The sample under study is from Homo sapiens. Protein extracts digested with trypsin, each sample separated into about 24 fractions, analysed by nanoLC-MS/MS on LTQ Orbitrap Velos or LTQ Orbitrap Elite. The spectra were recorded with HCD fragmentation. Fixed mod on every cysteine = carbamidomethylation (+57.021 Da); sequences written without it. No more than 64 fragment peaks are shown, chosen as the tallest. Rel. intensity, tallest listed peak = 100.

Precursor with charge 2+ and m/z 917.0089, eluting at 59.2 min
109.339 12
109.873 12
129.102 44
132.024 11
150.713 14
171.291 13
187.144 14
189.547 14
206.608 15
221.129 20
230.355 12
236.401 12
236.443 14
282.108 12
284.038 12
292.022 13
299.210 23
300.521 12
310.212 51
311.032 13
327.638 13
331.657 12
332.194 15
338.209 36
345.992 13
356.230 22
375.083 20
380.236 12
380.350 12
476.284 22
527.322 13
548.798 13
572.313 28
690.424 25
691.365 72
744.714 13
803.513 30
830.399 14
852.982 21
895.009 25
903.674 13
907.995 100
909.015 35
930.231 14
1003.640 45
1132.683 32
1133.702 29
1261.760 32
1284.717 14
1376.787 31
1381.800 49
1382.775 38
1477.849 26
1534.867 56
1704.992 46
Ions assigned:
  476.284 y4+
  690.424 y6+
  803.513 y7+
  1003.640 y9+
  1132.683 y10+
  852.982 y16++
  299.210 b3+
  356.230 b4+
  572.313 b6+
  830.399 b8+
  907.995 precursor-H2O++
Assignment: KGLGTDEESILTLLTSR
How sure: good
Close rivals: none in contention
Chemical formula: C78H137N21O29 | Calculated mass: 1831.9891 Da | Precursor mass error: +7.7 ppm | Matched intensity: 27% | Backbone bonds with an ion: 9 of 16 | Protein match: Annexin A5 (ANXA5, P08758) | Location: 29-45 | Neutral mass: 1832.003 Da